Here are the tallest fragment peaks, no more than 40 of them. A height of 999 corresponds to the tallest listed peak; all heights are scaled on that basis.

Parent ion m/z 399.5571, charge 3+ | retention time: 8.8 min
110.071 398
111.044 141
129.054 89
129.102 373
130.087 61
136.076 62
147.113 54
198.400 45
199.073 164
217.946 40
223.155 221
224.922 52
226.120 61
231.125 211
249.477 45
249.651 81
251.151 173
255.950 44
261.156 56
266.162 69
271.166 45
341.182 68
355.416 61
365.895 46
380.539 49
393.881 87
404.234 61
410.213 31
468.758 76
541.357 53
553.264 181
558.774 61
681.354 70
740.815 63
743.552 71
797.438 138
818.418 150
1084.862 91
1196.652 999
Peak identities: y1 at 147.113 | y2 at 261.156 | y4 at 553.264 | y5 at 681.354 | y5²⁺ at 341.182 | y6 at 818.418 | b2 at 251.151 | b6²⁺ at 404.234 | b7²⁺ at 468.758 | y1-H2O at 129.102 | y1-NH3 at 130.087 | b4-H2O²⁺ at 249.651 | a2 at 223.155 | prec-NH3³⁺ at 393.881 | prec at 1196.652 | immonium H at 110.071 | immonium Y at 136.076
Hits:
1. HIKHKYENK, near certain
Chemical formula: C54H85N17O14; Calculated mass: 1195.6462 Da; Error: +2.7 ppm; Backbone bonds with an ion: 7 of 8; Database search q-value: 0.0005; Organism: Homo sapiens; Measured neutral mass: 1195.649 Da; Residues the ladder does not order: H1-I2

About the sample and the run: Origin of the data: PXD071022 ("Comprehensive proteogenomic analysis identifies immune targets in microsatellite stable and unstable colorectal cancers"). The sample comes from Homo sapiens. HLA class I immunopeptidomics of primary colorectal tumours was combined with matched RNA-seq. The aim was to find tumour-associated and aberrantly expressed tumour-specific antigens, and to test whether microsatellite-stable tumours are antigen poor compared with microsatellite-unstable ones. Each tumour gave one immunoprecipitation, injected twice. Recorded for this sample: material: primary tumor tissue (colon); clinical group: colorectal adenocarcinoma; extract: HLA class I peptides (W6/32 immunoprecipitation). Enzyme field: none; sample not digested. MS/MS acquired on Orbitrap Ascend.